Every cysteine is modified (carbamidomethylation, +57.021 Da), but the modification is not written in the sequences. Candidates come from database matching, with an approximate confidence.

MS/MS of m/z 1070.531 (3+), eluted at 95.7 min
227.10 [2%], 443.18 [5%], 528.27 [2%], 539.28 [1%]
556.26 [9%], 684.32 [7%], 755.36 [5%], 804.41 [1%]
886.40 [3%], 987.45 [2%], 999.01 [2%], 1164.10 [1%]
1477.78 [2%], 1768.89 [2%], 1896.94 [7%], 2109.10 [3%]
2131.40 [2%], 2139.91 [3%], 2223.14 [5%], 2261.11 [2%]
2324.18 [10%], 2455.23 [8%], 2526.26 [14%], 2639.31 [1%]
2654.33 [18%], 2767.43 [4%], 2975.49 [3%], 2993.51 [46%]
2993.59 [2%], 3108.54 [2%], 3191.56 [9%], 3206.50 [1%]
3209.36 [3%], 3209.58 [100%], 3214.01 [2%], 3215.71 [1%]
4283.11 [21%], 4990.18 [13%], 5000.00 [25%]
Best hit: TDPEIQAMTNLVGAYQNNDIKEFESILR [90%]
Modifications: none
Elemental formula: C139H221N37O48S
Monoisotopic mass: 3208.5710 Da
Intensity explained: 75%
Backbone bonds with an ion: 12 of 27
Residues the ladder does not order: P3-E4, L11-V12, G13-A14, Y15-Q16, N17-R28
Ions assigned:
| m/z | ion |
|---|---|
| 227.10 | internal PE |
| 443.18 | b4 |
| 528.27 | a5 |
| 539.28 | internal PEIQA |
| 556.26 | b5 |
| 684.32 | b6 |
| 755.36 | b7 |
| 886.40 | b8 |
| 987.45 | b9 |
| 1477.78 | y12 |
| 1768.89 | y14 |
| 1896.94 | y16 |
| 2109.10 | y18 |
| 2223.14 | y19 |
| 2324.18 | y20 |
| 2455.23 | y21 |
| 2526.26 | y22 |
| 2654.33 | y23 |
| 2767.43 | y24 |
| 2975.49 | y26-H2O |
| 2993.51 | y26 |
| 3108.54 | y27 |
| 3209.58 | p |

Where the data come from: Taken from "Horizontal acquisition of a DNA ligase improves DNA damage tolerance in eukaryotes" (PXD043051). The sample originates from Adineta vaga. The sample: material: whole animal soluble protein extract. Proteins were subjected to digestion with trypsin. MS instrument: timsTOF Pro.